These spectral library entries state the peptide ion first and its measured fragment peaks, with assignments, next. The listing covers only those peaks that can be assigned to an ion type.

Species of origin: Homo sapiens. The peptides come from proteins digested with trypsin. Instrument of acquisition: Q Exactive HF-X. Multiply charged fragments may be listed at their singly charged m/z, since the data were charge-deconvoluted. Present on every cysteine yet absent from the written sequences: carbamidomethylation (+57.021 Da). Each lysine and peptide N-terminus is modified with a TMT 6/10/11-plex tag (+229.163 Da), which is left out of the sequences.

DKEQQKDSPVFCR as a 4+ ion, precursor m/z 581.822
101.0711 (4) <immonium Q>,
102.0552 (2) <immonium E>,
112.0871 (5) <immonium R-17>,
120.0810 (10) <immonium F>,
133.0433 (4) <immonium C(cam)>,
158.0927 (6) <y(1)-17>,
175.1194 (27) <y(1)>,
230.1709 (66) <tag ion>,
317.2031 (2) <a(1)>,
318.1238 (6) <y(2)-17>,
335.1508 (3) <y(2)>,
345.1981 (9) <b(1)>,
465.1928 (3) <y(3)-17>,
482.2196 (5) <y(3)>,
674.4614 (4) <a(2)>,
678.3412 (7) <y(5)>,
702.4568 (4) <b(2)>,
765.3729 (25) <y(6)>,
803.5046 (5) <a(3)>,
831.5002 (8) <b(3)>,
880.4009 (4) <y(7)>,
931.5645 (3) <a(4)>,
959.5581 (6) <b(4)>,
1059.6248 (4) <a(5)>,
1087.6149 (4) <b(5)>,
1444.8774 (3) <b(6)>,
1559.9034 (40) <b(7)>,
1618.9430 (5) <a(8)>,
1622.8232 (2) <y(11)>,
1628.9255 (2) <b(8)-18>,
1646.9352 (20) <b(8)>,
1725.9781 (4) <b(9)-18>,
1815.0631 (9) <a(10)>,
1843.0616 (13) <b(10)>,
1980.0795 (6) <y(12)>,
2324.2678 (100) <precursor>
Estimated probability: 0.99